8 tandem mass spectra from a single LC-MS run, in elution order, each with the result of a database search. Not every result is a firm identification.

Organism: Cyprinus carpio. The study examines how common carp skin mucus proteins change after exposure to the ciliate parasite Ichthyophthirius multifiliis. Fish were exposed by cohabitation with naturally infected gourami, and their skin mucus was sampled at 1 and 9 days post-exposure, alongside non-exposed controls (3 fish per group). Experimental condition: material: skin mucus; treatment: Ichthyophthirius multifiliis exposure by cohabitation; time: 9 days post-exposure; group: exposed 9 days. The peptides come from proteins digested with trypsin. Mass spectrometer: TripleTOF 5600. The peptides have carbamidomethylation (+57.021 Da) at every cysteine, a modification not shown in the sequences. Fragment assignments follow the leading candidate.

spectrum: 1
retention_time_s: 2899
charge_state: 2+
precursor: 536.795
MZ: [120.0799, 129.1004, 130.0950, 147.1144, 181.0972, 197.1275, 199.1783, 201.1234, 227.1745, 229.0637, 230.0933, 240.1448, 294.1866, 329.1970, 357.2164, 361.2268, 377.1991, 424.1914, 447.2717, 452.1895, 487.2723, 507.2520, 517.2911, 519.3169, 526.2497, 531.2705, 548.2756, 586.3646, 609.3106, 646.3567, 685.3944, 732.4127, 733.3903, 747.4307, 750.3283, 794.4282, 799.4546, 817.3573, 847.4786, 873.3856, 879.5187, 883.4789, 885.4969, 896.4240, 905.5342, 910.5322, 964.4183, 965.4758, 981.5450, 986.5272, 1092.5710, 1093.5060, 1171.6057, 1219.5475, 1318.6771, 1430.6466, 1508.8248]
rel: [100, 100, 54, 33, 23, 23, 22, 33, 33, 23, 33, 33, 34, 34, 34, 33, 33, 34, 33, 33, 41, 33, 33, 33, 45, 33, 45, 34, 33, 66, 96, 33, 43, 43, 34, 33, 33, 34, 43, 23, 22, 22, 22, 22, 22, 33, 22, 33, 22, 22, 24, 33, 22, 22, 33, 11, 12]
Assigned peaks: -
Sequence: none found

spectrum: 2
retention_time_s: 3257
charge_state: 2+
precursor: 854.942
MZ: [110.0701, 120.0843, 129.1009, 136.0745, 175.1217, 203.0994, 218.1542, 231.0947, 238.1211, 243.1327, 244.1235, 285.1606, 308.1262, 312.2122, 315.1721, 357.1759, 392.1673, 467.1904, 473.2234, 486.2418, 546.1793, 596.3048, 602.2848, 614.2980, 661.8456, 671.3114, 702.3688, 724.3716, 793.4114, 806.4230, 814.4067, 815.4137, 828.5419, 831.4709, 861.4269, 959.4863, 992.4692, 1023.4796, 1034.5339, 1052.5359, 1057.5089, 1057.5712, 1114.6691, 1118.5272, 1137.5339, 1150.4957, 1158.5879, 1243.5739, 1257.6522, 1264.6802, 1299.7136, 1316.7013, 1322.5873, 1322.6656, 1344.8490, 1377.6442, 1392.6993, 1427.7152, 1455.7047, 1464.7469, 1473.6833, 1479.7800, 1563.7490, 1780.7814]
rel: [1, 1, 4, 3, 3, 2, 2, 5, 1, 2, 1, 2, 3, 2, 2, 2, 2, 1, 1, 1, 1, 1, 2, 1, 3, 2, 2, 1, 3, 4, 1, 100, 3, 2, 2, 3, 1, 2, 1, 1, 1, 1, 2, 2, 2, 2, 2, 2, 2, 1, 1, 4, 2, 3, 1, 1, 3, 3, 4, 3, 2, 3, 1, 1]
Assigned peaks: -
Sequence: no confident match

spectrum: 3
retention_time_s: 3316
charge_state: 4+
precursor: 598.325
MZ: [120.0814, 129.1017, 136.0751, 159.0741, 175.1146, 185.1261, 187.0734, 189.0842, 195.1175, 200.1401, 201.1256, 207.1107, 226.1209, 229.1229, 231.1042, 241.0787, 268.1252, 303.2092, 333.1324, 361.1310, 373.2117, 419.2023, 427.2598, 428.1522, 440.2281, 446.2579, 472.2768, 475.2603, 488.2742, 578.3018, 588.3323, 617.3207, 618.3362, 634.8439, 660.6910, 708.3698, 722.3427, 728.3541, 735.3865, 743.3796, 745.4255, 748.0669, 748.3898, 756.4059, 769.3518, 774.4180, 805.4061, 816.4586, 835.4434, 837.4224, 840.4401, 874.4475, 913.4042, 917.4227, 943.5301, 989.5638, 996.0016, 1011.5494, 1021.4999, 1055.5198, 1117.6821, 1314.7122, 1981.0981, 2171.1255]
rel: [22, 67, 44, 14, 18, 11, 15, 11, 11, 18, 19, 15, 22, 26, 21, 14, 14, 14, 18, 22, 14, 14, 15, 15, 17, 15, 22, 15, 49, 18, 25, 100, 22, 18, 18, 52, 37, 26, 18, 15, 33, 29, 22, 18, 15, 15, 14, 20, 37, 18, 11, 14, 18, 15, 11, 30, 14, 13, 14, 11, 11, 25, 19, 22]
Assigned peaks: -
Sequence: no peptide assigned

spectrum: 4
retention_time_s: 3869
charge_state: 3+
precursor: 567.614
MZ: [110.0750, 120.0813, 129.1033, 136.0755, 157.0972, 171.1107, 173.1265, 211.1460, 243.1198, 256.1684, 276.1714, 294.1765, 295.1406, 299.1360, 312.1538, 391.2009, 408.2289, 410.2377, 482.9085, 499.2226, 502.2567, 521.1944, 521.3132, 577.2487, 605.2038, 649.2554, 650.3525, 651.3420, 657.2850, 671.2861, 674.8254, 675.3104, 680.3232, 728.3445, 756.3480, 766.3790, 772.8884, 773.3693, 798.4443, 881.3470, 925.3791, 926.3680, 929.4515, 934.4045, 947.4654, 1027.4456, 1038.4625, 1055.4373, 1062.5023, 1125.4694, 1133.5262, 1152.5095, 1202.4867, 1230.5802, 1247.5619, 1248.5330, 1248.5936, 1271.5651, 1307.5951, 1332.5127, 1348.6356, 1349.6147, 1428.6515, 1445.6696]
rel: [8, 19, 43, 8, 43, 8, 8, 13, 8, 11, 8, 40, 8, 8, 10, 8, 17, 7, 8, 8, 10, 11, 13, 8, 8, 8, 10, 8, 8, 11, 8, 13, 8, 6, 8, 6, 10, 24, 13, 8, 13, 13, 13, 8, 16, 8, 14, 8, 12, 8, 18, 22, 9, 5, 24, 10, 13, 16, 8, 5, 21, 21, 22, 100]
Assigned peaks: -
Sequence: no peptide assigned

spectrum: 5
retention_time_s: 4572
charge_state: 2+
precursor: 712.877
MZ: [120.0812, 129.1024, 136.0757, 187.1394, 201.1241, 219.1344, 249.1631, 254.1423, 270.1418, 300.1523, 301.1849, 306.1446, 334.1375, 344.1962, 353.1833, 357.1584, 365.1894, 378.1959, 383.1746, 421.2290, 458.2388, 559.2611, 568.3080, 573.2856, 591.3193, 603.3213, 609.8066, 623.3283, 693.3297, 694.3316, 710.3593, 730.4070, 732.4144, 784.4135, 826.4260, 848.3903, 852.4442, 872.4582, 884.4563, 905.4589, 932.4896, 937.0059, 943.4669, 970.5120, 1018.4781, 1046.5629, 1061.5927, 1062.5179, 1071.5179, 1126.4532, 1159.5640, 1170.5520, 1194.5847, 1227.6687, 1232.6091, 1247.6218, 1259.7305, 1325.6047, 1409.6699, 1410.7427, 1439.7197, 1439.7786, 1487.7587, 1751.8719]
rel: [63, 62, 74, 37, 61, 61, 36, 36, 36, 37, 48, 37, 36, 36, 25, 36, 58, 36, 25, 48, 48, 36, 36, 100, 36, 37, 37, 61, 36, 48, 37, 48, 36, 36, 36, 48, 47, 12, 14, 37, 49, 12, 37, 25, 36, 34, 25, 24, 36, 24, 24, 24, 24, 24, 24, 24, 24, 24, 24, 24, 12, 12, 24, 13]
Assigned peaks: -
Sequence: no confident match

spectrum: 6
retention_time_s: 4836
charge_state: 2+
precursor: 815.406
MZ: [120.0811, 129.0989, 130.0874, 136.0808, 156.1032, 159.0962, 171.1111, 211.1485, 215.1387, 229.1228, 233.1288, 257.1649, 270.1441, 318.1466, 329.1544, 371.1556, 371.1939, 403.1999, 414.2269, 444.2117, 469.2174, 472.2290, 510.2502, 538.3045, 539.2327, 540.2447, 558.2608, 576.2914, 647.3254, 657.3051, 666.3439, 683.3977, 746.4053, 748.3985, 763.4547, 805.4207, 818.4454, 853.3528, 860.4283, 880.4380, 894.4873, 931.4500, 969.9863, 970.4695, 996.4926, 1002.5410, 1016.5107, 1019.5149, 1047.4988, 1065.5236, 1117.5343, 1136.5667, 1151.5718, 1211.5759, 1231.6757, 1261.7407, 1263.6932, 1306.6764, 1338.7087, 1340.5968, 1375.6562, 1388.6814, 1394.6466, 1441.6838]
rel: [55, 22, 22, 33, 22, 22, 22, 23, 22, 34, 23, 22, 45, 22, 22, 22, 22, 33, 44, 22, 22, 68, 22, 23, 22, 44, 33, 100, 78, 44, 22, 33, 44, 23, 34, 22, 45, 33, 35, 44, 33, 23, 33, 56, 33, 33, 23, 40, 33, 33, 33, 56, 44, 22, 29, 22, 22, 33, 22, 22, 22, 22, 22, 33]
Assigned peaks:
immonium F	120.08
y1-NH3	130.09
y4	540.24
b9	1019.51
y9	1065.52
y10	1136.57
Sequence: QLHDANIINADMFK 70%

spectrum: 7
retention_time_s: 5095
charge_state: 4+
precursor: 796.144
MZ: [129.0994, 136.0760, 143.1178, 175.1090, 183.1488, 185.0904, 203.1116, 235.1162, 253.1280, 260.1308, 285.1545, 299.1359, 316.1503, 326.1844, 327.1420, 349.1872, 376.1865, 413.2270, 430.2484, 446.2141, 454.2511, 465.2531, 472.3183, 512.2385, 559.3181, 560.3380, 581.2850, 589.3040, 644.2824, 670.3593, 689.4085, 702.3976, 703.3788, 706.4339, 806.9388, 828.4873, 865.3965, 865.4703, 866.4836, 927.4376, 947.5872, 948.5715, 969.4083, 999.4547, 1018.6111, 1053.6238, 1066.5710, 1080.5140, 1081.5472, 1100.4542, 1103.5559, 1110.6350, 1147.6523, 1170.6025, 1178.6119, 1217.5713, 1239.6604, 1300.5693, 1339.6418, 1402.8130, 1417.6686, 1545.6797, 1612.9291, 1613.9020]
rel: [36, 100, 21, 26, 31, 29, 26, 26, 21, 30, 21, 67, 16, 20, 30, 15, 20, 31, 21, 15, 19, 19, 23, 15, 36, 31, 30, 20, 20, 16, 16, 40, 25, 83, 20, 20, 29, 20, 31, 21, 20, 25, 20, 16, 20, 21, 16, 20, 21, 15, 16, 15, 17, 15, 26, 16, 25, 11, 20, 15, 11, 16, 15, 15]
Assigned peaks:
immonium Y	136.08
a2	299.14
y3	349.19
y5	559.32
b16-H2O++	927.44
y8	947.59
y9	1018.61
y10	1147.65
Sequence: YYAVNYPLRDGIDDESYEAIFKPIMAK 60%

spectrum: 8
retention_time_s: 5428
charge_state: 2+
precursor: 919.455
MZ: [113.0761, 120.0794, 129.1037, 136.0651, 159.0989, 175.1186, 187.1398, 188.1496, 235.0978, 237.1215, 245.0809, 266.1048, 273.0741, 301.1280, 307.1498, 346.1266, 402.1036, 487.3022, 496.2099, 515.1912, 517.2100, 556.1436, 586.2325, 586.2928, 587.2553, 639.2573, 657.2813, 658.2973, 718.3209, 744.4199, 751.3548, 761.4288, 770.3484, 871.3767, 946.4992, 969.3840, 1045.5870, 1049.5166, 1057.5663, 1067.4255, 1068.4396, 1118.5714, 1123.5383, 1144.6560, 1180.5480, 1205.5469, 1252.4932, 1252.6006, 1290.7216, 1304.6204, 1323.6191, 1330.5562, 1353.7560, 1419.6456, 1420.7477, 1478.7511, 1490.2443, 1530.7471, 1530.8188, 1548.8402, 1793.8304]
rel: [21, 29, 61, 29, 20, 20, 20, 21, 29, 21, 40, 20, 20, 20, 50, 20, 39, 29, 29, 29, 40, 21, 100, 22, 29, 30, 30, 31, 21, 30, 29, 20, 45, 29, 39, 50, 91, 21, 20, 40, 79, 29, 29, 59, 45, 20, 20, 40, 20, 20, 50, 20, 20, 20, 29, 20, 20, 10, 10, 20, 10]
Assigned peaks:
immonium F	120.08
y1	175.12
y7-NH3	744.42
y7	761.43
y9	946.50
y10	1045.59
y11	1144.66
y13	1420.75
y14-H2O	1530.82
y14	1548.84
Sequence: ECQEFVVNALTLAMGR 85%
Theoretical neutral mass: 1836.8862 Da
Intensity explained: 18%